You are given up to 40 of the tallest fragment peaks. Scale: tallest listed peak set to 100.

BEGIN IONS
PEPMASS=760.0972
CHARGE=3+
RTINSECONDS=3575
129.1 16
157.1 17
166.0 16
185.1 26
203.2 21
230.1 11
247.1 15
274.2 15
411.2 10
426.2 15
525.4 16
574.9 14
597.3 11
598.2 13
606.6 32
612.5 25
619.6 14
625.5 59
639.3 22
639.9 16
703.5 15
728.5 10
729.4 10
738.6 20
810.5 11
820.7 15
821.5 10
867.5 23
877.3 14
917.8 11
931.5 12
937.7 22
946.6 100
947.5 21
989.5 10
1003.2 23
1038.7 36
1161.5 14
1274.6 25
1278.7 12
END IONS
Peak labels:
m/z 203.2: y2
m/z 274.2: y3
m/z 157.1: b3++
m/z 426.2: b4
m/z 525.4: b10++
m/z 574.9: b11++
m/z 639.3: b12++
m/z 738.6: b14++
m/z 810.5: b16++
m/z 867.5: b17++
m/z 612.5: b18+++
m/z 946.6: b19++
m/z 1003.2: b20++
m/z 1038.7: b21++
m/z 185.1: y2-H2O
m/z 937.7: b19-H2O++
m/z 625.5: b19-H2O+++
m/z 129.1: a1
m/z 606.6: b18-H2O+++ or y13-H2O++
Match: RGVLKPGVELVEPTSGNTGIALA
Probability correct: 99%
Could also be: n/a
Formula: C100H172N28O32
Error: +0.2 ppm
Observed mass: 2277.270 Da
Specificity: one end was not made by the enzyme
Order not shown by the fragments: R1-V3, K5-L10, P13-T14, S15-G16, L22-A23

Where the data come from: Cleavage enzyme: trypsin. Instrument: Orbitrap Fusion, HCD. MS2 resolution: low (0.5 m/z tolerance).